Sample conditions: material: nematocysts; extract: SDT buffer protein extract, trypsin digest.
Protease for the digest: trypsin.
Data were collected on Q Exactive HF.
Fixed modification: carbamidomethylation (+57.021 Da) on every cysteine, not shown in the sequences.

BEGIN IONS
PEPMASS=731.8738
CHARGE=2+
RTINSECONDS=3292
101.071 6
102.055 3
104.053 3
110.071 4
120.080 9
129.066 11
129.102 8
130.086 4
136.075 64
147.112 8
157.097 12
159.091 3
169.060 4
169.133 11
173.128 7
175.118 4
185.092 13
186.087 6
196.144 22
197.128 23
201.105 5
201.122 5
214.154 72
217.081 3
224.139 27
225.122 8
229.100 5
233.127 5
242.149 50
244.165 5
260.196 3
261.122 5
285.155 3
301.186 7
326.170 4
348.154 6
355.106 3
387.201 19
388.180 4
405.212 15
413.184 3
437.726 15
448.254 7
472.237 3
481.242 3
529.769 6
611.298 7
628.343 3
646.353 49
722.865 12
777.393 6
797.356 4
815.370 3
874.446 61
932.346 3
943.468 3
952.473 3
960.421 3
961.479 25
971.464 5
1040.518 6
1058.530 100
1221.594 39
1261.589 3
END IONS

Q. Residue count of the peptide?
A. A total of 13 residues.

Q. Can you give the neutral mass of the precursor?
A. Subtract 1.00728 from the m/z and multiply the result by 2: 1461.733 Da.

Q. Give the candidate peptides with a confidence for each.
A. QIYPSPMPTFGPK
ID confidence: almost certain

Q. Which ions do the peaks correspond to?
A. 147.112 -> y(1) | 244.165 -> y(2) | 301.186 -> y(3) | 448.254 -> y(4) | 646.353 -> y(6) | 777.393 -> y(7) | 874.446 -> y(8) | 437.726 -> y(8)^2 | 961.479 -> y(9) | 481.242 -> y(9)^2 | 1058.530 -> y(10) | 529.769 -> y(10)^2 | 1221.594 -> y(11) | 611.298 -> y(11)^2 | 242.149 -> b(2) | 405.212 -> b(3) | 129.102 -> y(1)-H2O | 130.086 -> y(1)-NH3 | 628.343 -> y(6)-H2O | 943.468 -> y(9)-H2O | 472.237 -> y(9)-H2O^2 | 1040.518 -> y(10)-H2O | 224.139 -> b(2)-H2O | 225.122 -> b(2)-NH3 | 387.201 -> b(3)-H2O | 101.071 -> a(1) | 214.154 -> a(2) | 722.865 -> prec-H2O^2 | 157.097 -> internal-PS-CO | 185.092 -> internal-PS | 201.105 -> internal-PM-CO | 229.100 -> internal-PM | 233.127 -> internal-YP-CO | 261.122 -> internal-YP | 348.154 -> internal-YPS | 413.184 -> internal-PSPM | 104.053 -> immonium M | 120.080 -> immonium F | 136.075 -> immonium Y

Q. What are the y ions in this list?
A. y1, y2, y3, y4, y6, y7, y8, y9, y10 and y11.

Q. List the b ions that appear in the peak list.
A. b2 and b3.

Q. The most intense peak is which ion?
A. It is y(10) at m/z 1058.530: the last 10 residues (PSPMPTFGPK), charge 1+.